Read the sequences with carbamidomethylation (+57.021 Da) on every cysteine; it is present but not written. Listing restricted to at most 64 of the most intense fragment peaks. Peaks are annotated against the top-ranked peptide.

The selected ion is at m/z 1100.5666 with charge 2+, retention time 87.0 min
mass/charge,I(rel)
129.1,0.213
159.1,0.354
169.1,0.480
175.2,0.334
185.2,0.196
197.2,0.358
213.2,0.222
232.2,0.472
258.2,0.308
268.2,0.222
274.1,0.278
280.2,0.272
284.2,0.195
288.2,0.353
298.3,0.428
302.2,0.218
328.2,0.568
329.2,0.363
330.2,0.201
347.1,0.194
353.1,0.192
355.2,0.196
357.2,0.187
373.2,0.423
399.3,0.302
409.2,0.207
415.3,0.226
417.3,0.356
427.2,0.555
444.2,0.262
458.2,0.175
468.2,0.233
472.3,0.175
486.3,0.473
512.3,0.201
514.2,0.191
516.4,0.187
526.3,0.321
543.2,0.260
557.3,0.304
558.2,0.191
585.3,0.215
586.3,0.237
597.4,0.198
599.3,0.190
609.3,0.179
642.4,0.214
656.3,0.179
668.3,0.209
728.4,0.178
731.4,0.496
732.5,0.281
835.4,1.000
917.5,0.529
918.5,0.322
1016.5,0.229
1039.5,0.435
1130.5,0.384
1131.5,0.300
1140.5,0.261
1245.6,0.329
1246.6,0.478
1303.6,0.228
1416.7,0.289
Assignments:
175.2,y1 +R
288.2,y2 +L
417.3,y3 +E
516.4,y4 +V
731.4,y6 +SQ
917.5,y8 +SV
1016.5,y9 +V
1130.5,y10 +N
1245.6,y11 +N(+0.98)
213.2,b2 +VL
328.2,b3 +D
514.2,b4 +W
585.3,b5 +A
656.3,b6 +A
399.3,y3-H2O
185.2,a2
486.3,a4
159.1,W immonium
732.5,y6 isotope
918.5,y8 isotope
1131.5,y10 isotope
Candidate: VLDWAAEGLN(+0.98)NVSVSQVELR
How sure: less likely
Close rivals: VLDWAAEGLNN(+0.98)VSVSQVELR (less likely)
The peaks do not settle the modification site.
Measured neutral mass: 2199.119 Da

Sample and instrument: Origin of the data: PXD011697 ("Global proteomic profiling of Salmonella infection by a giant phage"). Organism: Salmonella phage SPN3US. Sample conditions: material: cells; medium: M9CA medium with glucose. Enzyme: trypsin. The peptides were measured on Orbitrap Fusion Lumos. The fragment scans are low resolution (about ±0.5 m/z).